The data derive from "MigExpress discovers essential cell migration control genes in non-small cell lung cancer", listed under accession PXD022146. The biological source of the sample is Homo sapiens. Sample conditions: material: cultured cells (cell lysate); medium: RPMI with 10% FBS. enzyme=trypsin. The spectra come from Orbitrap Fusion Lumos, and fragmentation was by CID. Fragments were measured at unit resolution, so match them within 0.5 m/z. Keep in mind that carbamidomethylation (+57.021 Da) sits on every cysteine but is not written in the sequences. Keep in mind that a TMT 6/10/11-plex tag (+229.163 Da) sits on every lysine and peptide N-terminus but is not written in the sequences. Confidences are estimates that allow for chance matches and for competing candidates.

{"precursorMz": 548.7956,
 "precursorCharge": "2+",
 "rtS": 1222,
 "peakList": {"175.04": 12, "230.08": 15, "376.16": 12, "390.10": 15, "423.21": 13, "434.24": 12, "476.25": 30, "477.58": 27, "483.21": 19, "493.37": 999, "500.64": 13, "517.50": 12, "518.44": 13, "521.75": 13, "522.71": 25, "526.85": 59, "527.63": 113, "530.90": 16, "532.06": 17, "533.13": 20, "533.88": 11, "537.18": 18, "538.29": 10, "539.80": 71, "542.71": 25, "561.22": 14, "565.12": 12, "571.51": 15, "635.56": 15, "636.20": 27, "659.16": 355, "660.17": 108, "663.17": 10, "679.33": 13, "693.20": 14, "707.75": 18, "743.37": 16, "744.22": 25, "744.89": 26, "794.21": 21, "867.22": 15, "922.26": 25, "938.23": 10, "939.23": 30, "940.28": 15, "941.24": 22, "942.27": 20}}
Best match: GFMAGTQR (90%)
PTMs: only the fixed ones
Elemental formula: C44[13C]4H78N13[15N]O13S
Calculated mass: 1095.5698 Da
Intensity explained: 6%
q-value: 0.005
Source protein: AT-rich interactive domain-containing protein 1B (ARID1B, Q8NFD5)
Protein's organism: Homo sapiens
Measured neutral mass: 1095.577 Da
Residues whose order the peaks leave open: G1-A4, G5-T6
Fragment assignments: 539.80: parent-H2O++, 636.20: b4, 794.21: b6, 922.26: b7